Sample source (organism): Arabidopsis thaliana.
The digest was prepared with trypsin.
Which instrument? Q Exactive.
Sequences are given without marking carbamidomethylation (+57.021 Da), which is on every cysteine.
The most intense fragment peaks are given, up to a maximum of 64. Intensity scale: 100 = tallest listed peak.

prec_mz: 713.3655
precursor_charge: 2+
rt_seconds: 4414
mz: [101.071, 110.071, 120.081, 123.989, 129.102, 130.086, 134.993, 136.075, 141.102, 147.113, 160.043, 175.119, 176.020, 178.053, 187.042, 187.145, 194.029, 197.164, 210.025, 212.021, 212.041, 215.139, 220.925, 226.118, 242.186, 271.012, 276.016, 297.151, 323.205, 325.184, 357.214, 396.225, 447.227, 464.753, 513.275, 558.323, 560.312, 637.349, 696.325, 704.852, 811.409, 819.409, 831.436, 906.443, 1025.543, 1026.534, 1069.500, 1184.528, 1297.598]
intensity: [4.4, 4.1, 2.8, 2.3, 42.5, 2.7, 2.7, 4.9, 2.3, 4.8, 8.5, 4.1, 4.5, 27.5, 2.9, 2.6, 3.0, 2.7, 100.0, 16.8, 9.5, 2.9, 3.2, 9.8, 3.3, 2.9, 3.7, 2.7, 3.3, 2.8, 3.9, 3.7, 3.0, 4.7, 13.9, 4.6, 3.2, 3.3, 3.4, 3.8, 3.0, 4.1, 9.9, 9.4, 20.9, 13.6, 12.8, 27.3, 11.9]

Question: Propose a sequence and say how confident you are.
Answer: KIDYSMQLNASR, high, 90%

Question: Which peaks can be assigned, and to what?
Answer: immonium Q = 101.071 | immonium Y = 136.075 | y1 = 175.119 | b2 = 242.186 | b3 = 357.214 | y4 = 447.227 | y5 = 560.312 | prec-17(2+) = 704.852 | y7 = 819.409 | y8 = 906.443 | y9 = 1069.500 | y10 = 1184.528 | y11 = 1297.598